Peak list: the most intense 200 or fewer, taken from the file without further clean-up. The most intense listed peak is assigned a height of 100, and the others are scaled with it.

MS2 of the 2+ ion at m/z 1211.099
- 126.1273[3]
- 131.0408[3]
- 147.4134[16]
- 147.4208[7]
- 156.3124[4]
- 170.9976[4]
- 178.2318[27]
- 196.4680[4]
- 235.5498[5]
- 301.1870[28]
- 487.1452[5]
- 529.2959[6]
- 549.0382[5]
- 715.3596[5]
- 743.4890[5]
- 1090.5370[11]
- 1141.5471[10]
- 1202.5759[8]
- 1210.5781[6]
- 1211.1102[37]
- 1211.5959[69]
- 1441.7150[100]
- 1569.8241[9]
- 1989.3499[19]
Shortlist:
1) FAYGENGLKPGESLGSVGELDGPK (low, 60%)
2) anything else (low, 40%)
Identified fragments:
301.1870,y3
529.2959,y5
715.3596,y7
1202.5759,precursor-NH3^2
1441.7150,y15
1569.8241,y16

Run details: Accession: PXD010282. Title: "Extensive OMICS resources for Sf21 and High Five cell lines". Organisms in this study: Spodoptera frugiperda and Trichoplusia ni. Enzymatic digestion was performed using trypsin. Peaks come from MaxQuant's processed lists, in which most multiply charged fragments are given as 1+.